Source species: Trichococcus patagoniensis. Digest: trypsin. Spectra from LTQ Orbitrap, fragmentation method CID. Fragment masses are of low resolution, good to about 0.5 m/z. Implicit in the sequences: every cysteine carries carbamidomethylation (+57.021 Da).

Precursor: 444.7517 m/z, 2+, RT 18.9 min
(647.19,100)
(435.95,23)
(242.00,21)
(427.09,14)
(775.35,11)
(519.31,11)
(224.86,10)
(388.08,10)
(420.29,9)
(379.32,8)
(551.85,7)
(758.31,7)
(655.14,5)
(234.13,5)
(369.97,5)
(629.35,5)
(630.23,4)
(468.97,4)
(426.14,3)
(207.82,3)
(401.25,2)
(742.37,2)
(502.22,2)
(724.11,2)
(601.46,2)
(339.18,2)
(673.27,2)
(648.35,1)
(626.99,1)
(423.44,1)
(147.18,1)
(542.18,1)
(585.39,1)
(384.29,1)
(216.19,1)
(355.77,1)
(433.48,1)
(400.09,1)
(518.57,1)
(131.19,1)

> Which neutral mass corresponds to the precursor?
887.489 Da, which is the difference m/z − 1.00728 multiplied by 2.

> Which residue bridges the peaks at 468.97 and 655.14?
A difference of 186.17 is observed; it matches tryptophan (W), residue mass 186.08.

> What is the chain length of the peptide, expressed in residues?
7 amino acid residues.

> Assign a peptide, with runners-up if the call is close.
IQQVWSK, probability 99%

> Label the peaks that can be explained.
647.19 y5
435.95 precursor-H2O(2+)
242.00 b2
775.35 y6
519.31 y4
224.86 b2-NH3
388.08 y6(2+)
420.29 y3
379.32 y6-H2O(2+)
758.31 y6-NH3
655.14 b5
234.13 y2
369.97 b3
629.35 y5-H2O
468.97 b4
648.35 y5 M+1

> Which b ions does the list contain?
b2, b3, b4 and b5.

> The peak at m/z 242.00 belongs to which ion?
The peak at m/z 242.00 is the ion b2, which here means the first 2 residues (IQ), charge 1+.

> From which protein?
Protein translocase subunit SecA (secA, A0A2T5IMH3), residues 554 to 560.